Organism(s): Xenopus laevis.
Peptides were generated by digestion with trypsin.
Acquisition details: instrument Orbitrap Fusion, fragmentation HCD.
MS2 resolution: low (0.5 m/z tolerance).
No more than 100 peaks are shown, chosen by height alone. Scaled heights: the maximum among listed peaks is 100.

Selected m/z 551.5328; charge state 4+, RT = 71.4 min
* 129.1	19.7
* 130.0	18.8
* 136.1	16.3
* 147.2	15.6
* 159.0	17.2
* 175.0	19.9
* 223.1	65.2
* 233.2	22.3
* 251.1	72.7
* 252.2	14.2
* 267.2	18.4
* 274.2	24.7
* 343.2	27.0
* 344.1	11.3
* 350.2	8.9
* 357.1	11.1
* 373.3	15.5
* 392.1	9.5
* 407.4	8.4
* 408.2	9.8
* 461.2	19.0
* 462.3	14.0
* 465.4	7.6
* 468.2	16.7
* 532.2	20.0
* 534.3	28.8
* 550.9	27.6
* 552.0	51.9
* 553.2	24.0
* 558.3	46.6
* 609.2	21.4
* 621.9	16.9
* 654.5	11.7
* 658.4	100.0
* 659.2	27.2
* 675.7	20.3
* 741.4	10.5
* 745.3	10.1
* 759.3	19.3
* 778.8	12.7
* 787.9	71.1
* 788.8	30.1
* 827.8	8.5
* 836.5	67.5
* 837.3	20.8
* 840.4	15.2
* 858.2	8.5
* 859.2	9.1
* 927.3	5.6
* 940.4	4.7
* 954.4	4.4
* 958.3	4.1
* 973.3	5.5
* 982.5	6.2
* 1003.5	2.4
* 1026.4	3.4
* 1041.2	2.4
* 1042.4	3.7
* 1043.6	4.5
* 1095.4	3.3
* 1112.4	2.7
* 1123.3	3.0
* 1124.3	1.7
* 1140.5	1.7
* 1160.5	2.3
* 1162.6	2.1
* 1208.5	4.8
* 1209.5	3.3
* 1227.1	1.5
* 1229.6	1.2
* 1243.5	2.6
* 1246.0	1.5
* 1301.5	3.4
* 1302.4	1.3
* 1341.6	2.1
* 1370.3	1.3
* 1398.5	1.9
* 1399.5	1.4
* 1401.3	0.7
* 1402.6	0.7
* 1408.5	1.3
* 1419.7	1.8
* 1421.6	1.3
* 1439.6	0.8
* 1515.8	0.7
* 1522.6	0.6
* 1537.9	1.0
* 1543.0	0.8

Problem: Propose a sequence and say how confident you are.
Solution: HIPLAPGSDWRDLPNMEVR
Probability: 0.99
Other contenders: none

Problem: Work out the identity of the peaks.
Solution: y1 (175.0), y2 (274.2), y4 (534.3), y6 (745.3), y6^2 (373.3), y7 (858.2), y8 (973.3), y10^2 (658.4), y12^2 (759.3), y13^2 (787.9), y14^2 (836.5), y14^3 (558.3), b2 (251.1), b4 (461.2), b5 (532.2), y7-H2O (840.4), y9-NH3 (1112.4), b2-H2O (233.2), a2 (223.1), b14^2 or y13-H2O^2 (778.8), immonium W (159.0)

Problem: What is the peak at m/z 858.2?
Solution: Assignment for m/z 858.2: y7, i.e. the last 7 residues (LPNMEVR), charge 1+.

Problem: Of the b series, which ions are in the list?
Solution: b2, b4 and b5.